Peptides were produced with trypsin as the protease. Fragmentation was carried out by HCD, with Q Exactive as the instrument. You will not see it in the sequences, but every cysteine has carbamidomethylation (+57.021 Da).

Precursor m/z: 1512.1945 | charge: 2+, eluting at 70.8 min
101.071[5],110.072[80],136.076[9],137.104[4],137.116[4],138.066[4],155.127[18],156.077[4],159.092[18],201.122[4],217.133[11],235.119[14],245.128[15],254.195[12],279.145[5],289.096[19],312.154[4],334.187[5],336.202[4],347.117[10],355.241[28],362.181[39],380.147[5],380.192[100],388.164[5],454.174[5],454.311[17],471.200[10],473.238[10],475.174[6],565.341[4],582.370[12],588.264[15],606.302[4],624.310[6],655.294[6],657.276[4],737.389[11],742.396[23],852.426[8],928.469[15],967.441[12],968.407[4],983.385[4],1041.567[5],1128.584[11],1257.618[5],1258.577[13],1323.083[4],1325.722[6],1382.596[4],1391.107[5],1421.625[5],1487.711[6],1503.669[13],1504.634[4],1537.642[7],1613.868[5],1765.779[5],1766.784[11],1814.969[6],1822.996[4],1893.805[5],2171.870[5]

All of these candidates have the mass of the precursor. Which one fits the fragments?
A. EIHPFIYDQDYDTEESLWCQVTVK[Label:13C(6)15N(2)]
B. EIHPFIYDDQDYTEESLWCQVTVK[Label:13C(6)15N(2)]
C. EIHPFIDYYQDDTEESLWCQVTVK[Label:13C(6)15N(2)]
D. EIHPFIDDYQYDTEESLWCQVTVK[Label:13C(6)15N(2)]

Chosen: D (EIHPFIDDYQYDTEESLWCQVTVK[Label:13C(6)15N(2)]). Match counts for b and y ions: 18 for A, 17 for B, 18 for C and 20 for D.

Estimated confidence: 99%
Fragment assignments:
101.071: Imm-Q
110.072: Imm-H
136.076: Imm-Y
137.116: y1-H2O
155.127: y1
159.092: Imm-W
201.122: int SL
217.133: int PF-CO
235.119: int HP
245.128: int PF
254.195: y2
289.096: int CQ
347.117: int WC
355.241: y3
362.181: b3-H2O
380.192: b3
388.164: int CQV
454.311: y4
473.238: int PFID
475.174: int WCQ
565.341: y5-NH3
582.370: y5
588.264: int PFIDD
606.302: b5-H2O
624.310: b5
737.389: b6
742.396: y6
852.426: b7
928.469: y7
967.441: b8
983.385: b16-NH3(2+)
1041.567: y8
1128.584: y9
1257.618: y10
1258.577: b10
1382.596: y22-NH3(2+)
1391.107: y22(2+)
1421.625: b11
1487.711: y12
1503.669: precursor-NH3(2+)
1765.779: y14
1766.784: b14